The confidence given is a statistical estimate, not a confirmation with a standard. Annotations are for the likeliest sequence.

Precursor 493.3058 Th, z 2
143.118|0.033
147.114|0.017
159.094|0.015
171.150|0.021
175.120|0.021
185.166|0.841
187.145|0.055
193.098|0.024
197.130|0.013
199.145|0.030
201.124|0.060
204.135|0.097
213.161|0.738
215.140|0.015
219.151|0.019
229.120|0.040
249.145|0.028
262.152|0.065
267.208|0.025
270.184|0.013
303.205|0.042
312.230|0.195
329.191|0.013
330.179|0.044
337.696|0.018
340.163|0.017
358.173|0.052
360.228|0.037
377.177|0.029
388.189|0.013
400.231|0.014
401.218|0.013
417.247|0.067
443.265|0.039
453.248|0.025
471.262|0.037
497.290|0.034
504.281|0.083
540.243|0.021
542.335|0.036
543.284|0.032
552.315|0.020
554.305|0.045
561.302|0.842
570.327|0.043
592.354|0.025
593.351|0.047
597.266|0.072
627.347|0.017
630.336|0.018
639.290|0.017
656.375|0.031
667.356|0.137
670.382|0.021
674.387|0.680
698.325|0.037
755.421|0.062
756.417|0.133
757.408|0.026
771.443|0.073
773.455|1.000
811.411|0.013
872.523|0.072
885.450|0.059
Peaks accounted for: [(773.46, "y9"), (561.30, "y7"), (185.17, "a2"), (213.16, "b2"), (674.39, "y8"), (312.23, "b3"), (204.14, "y2"), (504.28, "y6"), (872.52, "y10"), (417.25, "y5"), (303.21, "y3"), (360.23, "y4"), (656.38, "y8-H2O"), (199.15, "int. VV"), (171.15, "int. VV-CO"), (337.70, "y8²⁺"), (147.11, "y1"), (270.18, "int. VLG")]
Putative peptide: LVVLGSGGVGK
Assignment confidence: 0.99
PTMs: none
Intensity explained: 74%
Backbone bonds with an ion: 10 of 10
Neutral mass: 984.597 Da
Residues the ladder does not order: none

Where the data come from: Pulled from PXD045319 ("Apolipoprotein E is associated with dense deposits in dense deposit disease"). Taxonomy: Homo sapiens. The sample: material: laser-microdissected glomeruli (FFPE kidney biopsy); clinical group: dense deposit disease. The peptides come from proteins digested with trypsin.